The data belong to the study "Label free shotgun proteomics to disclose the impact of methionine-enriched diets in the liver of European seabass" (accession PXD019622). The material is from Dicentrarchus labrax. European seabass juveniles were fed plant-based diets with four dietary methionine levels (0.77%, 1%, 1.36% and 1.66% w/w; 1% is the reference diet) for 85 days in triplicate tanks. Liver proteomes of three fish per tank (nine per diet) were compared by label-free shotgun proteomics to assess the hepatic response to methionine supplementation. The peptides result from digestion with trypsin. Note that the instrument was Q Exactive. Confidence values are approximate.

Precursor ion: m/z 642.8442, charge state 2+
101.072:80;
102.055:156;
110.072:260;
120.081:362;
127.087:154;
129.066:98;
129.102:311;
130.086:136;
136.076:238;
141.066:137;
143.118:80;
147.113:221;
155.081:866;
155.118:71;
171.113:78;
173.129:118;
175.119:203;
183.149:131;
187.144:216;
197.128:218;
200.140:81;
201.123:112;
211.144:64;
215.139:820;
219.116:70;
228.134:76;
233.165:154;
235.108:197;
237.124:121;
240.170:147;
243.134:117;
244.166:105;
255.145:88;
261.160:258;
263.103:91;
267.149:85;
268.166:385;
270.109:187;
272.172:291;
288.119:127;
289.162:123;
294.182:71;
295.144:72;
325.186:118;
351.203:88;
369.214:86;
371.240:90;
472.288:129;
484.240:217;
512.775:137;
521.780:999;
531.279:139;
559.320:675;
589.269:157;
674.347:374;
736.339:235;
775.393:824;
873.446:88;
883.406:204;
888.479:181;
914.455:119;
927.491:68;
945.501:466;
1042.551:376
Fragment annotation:
175.119 y1+ +R
272.172 y2+ +P
371.240 y3+ +V
472.288 y4+ +T
559.320 y5+ +S
674.347 y6+ +D
775.393 y7+ +T
888.479 y8+ +L
945.501 y9+ +G
1042.551 y10+ +P
521.780 y10++
243.134 b2+ +EI
914.455 b9+
255.145 y2-NH3+
927.491 y9-H2O+
512.775 y10-H2O++
102.055 a1+
215.139 a2+
127.087 int PG-CO
143.118 int GL-CO
155.081 int PG
171.113 int GL
173.129 int TV-CO
183.149 int IP-CO
197.128 int VP
201.123 int TV
211.144 int IP
268.166 int IPG
369.214 int PGLT
484.240 int PGLTD
Top candidate: EIPGLTDSTVPR (very high)
PTMs: none | Elemental formula: C55H93N15O20 | Mass error: +1.3 ppm | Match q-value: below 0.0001 | Source protein: 40S ribosomal protein S6 (rps6, A0A8C4DFK0) | Residues: 120-131 | Order not fixed by the main ion series: E1-I2